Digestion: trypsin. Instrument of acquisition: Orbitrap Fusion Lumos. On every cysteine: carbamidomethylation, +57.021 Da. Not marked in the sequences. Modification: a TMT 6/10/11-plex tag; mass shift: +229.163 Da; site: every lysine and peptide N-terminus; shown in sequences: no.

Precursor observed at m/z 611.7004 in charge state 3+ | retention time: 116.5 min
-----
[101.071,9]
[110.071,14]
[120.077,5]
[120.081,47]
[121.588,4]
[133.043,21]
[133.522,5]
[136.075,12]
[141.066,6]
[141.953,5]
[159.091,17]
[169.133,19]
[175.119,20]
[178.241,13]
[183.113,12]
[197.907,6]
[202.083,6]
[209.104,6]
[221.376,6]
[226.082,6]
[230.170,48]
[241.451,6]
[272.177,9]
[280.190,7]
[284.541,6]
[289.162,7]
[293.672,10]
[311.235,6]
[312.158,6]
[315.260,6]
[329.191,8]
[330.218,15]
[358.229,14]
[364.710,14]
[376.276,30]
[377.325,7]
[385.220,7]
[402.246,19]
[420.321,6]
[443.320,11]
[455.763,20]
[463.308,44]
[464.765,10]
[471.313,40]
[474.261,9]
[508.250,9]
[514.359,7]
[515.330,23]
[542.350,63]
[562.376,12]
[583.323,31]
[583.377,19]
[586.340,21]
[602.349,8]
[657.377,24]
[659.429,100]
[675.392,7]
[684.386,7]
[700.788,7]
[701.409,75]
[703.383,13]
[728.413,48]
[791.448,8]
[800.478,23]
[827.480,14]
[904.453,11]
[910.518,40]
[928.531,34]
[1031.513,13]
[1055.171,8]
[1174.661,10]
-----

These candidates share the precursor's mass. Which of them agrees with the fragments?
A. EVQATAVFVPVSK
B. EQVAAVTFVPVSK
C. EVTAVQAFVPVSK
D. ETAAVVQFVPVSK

Option B.

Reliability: near certain
Labelled peaks: Q immonium (101.071); F immonium (120.081); tag ion (230.170); y4²⁺ (330.218); y1 (376.276); y2 (463.308); y3 (562.376); b3 (586.340); b4 (657.377); y4 (659.429); b5 (728.413); b6 (827.480); b7-H2O (910.518); b7 (928.531); b9 (1174.661)
Likely co-fragmented peptide: GALACSNQVWILNR, 3+, precursor 611.00. Ions: y1 (175.119); y2 (289.162); b2 (358.229); y3 (402.246); b3 (471.313); y4 (515.330); b4 (542.350); y5 (701.409); y6 (800.478); b8 (1031.513)